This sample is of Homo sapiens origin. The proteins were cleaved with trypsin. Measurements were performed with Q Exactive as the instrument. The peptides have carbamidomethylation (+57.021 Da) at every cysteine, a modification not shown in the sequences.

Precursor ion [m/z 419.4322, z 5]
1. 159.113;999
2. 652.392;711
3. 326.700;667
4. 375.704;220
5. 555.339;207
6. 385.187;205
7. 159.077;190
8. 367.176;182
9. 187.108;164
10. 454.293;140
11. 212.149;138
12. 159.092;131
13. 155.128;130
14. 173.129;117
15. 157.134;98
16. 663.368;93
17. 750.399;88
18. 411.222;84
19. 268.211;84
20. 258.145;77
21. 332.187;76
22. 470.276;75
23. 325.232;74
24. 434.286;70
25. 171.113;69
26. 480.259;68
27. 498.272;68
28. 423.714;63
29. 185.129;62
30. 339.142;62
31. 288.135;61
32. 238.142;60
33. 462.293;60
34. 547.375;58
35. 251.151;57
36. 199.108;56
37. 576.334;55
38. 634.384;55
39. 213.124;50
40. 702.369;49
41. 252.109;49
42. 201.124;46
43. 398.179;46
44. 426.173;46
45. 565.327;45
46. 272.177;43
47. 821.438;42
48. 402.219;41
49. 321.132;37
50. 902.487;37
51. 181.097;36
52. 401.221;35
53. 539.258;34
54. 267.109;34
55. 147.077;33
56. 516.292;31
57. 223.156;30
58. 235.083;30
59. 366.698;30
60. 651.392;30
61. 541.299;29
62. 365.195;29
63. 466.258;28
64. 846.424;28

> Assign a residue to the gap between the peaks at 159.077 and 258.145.
Observed difference: 99.068. Matching residue: valine (V). Residue mass: 99.068.

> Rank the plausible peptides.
{"SAVADK[Label:13C(6)15N(2)]HELLSLASSNHLGK[Label:13C(6)15N(2)]": "99%"}

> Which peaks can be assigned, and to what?
155.128 [y1], 212.149 [y2], 325.232 [y3], 462.293 [y4], 576.334 [y5], 663.368 [y6], 332.187 [y6²⁺], 750.399 [y7], 375.704 [y7²⁺], 821.438 [y8], 411.222 [y8²⁺], 159.077 [b2], 258.145 [b3], 846.424 [b8], 423.714 [b8²⁺], 480.259 [b9²⁺], 366.698 [y7-H2O²⁺], 402.219 [y8-H2O²⁺], 321.132 [int. SNH-H2O], 339.142 [int. SNH], 365.195 [int. NHL], 426.173 [int. SSNH]